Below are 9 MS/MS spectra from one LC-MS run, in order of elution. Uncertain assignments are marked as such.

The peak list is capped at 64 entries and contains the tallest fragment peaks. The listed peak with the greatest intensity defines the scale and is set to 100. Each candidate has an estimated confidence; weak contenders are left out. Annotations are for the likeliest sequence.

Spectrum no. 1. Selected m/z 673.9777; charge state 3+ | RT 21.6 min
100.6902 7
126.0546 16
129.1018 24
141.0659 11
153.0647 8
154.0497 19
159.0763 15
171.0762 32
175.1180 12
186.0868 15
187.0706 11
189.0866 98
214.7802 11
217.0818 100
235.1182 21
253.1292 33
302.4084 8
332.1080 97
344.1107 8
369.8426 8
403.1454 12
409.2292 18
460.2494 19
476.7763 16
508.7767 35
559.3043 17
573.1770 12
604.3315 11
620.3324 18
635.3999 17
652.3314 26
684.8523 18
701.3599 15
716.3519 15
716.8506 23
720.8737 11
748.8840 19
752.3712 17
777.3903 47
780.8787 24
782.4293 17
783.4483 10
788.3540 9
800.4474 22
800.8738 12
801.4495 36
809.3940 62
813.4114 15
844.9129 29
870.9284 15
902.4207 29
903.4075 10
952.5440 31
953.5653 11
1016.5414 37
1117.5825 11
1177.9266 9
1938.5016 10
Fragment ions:
internal-DA-28 159.0763
internal-AGG 186.0868
internal-DA 187.0706
a2 189.0866
b2 217.0818
y2-18 235.1182
y2 253.1292
b3 332.1080
b4 403.1454
y3 409.2292
y7^2 460.2494
y8-64^2 476.7763
y8^2 508.7767
y9^2 559.3043
y11-64^2 620.3324
y5 635.3999
y11^2 652.3314
y12-64^2 684.8523
y12^2 716.8506
y14-64^2 748.8840
y13^2 752.3712
y15-64^2 777.3903
y14^2 780.8787
y6 782.4293
y15-17^2 800.8738
y15^2 809.3940
y16^2 844.9129
y17^2 902.4207
y8-64 952.5440
y8 1016.5414
y9 1117.5825
Best hit: SEDAGGAEGETPHM[Oxidation]LLRPH
Reliability: very high
Alternative assignments: none found
Mass error: -0.2 ppm

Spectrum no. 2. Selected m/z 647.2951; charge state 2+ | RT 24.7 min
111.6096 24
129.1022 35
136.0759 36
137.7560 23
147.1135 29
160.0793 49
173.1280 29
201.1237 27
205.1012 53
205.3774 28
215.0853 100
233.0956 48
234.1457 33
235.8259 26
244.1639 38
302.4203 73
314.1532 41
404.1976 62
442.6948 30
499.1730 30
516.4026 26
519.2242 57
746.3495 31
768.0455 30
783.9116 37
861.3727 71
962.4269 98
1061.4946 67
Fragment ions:
y1-18 129.1022
y1 147.1135
internal-TV-28 173.1280
internal-TV 201.1237
a2 205.1012
b2-18 215.0853
b2 233.0956
y2 244.1639
b3-18 314.1532
y3 404.1976
y4 519.2242
y6 746.3495
y7 861.3727
y8 962.4269
y9 1061.4946
Best hit: MTVTDQVN[Deamidated]C[Carbamidomethyl]PK
Reliability: very high
Alternative assignments: none found
Mass error: +1.2 ppm

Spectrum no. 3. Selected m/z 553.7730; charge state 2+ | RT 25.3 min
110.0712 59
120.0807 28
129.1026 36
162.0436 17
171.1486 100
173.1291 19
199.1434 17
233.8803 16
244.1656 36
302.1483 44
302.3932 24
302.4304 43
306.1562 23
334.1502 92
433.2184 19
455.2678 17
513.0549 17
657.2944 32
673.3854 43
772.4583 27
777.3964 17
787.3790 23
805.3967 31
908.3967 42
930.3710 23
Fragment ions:
imm(H) 110.0712
a2 171.1486
b2 199.1434
y2 302.1483
y6 657.2944
a9 777.3964
b9-18 787.3790
b9 805.3967
y9 908.3967
Best hit: VVGGHPGNSPW
Reliability: moderate
Alternative assignments: none found

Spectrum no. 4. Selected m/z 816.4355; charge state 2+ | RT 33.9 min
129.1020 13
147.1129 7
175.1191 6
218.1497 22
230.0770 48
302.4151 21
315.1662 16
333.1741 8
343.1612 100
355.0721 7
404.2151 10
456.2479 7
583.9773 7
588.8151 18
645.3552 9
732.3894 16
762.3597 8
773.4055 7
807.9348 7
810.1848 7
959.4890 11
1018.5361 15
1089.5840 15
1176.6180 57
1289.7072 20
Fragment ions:
y1-18 129.1020
y1 147.1129
y2 218.1497
b2 230.0770
a3 315.1662
y3 333.1741
b3 343.1612
y4 404.2151
b4 456.2479
y11^2 588.8151
y12^2 645.3552
y7 732.3894
y10 1089.5840
y11 1176.6180
y12 1289.7072
Best hit: NDLISATK[Carbamidomethyl]TQVADAK
Reliability: moderate
Alternative assignments: none found

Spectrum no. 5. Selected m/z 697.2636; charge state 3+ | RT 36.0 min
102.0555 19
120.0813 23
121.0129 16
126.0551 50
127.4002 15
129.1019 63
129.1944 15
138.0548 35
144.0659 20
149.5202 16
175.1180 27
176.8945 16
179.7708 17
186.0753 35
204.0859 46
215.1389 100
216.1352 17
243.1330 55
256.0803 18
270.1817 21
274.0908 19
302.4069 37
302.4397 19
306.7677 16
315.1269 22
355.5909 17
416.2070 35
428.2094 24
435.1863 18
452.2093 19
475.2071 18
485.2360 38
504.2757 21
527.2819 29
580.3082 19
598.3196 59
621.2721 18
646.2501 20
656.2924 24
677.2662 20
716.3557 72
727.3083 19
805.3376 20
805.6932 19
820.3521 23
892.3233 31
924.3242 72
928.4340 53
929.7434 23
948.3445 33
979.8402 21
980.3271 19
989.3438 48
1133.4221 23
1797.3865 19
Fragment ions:
imm(E) 102.0555
imm(F) 120.0813
y1-18 129.1019
a2 215.1389
y2-18 216.1352
b2 243.1330
y3-17 435.1863
y3 452.2093
y5 656.2924
y15-64^2 892.3233
y15^2 924.3242
y16-18^2 979.8402
y16-17^2 980.3271
y9 1133.4221
Best hit: IEGDEEM[Oxidation]HC[Carbamidomethyl]SDDGFW[Dioxidation]SK
Reliability: low
Alternative assignments: none found

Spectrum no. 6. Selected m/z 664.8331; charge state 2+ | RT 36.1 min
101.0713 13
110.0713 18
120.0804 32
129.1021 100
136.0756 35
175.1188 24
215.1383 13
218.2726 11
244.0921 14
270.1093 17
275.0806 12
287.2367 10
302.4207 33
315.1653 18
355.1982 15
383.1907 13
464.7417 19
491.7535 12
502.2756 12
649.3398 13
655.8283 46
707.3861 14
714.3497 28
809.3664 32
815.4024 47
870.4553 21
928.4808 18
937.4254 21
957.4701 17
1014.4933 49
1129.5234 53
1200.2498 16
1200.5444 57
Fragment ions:
imm(Y) 136.0756
y1 175.1188
internal-ADG 244.0921
b3 315.1653
parent-18^2 655.8283
y6 707.3861
y7 870.4553
y8 957.4701
y9 1014.4933
y10 1129.5234
y11 1200.5444
Best hit: KADGSYAAW[Trp->Kynurenin]LSR
Reliability: high
Alternative assignments: none found
Mass error: -0.3 ppm

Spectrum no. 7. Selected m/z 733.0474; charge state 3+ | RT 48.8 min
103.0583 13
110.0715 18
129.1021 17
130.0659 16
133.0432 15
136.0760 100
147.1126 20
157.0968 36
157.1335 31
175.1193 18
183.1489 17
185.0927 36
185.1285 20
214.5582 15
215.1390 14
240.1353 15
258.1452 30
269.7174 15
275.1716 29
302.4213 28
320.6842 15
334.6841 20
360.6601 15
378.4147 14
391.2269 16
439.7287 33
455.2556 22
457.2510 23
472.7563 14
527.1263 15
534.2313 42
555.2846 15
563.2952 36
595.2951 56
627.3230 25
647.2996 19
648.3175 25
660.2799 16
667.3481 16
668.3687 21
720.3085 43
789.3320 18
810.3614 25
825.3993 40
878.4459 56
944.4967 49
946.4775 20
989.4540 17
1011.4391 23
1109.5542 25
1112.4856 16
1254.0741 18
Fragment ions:
imm(H) 110.0715
imm(Y) 136.0760
y1 175.1193
b5^2 334.6841
b6^2 391.2269
b7^2 455.2556
y4 457.2510
y8^2 472.7563
b9^2 563.2952
b10^2 627.3230
b5 668.3687
y8 944.4967
Best hit: RGH[Carbamidomethyl]LFLQTDQPIYNPGQR
Reliability: very low
Alternative assignments: none found

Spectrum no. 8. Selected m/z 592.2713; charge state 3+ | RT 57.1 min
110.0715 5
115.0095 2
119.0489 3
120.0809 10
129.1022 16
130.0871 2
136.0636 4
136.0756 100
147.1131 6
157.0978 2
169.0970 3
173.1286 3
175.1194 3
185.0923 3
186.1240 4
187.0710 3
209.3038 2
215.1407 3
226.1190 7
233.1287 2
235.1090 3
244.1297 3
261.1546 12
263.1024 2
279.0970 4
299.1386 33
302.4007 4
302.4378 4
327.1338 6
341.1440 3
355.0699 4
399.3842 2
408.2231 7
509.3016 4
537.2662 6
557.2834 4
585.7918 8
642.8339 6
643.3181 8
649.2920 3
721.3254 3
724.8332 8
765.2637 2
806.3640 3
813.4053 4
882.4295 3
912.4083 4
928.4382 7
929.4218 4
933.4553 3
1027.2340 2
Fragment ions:
imm(F) 120.0809
y1-18 129.1022
y1-17 130.0871
imm(Y) 136.0756
y1 147.1131
y2-17 244.1297
y2 261.1546
internal-YD 279.0970
a2 299.1386
b2 327.1338
y3 408.2231
y4 537.2662
y8^2 557.2834
y9^2 585.7918
y10^2 643.3181
y11^2 724.8332
y12^2 806.3640
y6 813.4053
y7 928.4382
Best hit: YYYDGK[Carbamidomethyl]DYIEFNK
Reliability: moderate
Alternative assignments: none found

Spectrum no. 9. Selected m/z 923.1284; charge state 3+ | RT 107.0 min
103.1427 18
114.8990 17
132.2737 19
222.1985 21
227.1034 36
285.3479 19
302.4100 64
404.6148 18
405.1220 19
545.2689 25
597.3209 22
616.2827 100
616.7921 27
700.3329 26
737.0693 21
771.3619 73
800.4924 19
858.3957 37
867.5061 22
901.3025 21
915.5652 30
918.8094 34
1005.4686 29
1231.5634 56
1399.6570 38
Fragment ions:
internal-PE 227.1034
y5 545.2689
b6 597.3209
y11^2 616.2827
y13^2 700.3329
y7 771.3619
y8 858.3957
y9 1005.4686
y11 1231.5634
y13 1399.6570
Best hit: SAPVELILSDETLPAPEFSPEPESGR
Reliability: high
Alternative assignments: none found
Mass error: +1.2 ppm

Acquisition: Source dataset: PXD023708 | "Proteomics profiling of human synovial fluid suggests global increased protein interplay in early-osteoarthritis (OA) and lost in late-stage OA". Sample species: Homo sapiens. Experimental condition: material: synovial fluid; clinical group: knee osteoarthritis. Cleaved with trypsin. MS instrument: Q Exactive HF-X | fragmentation: HCD.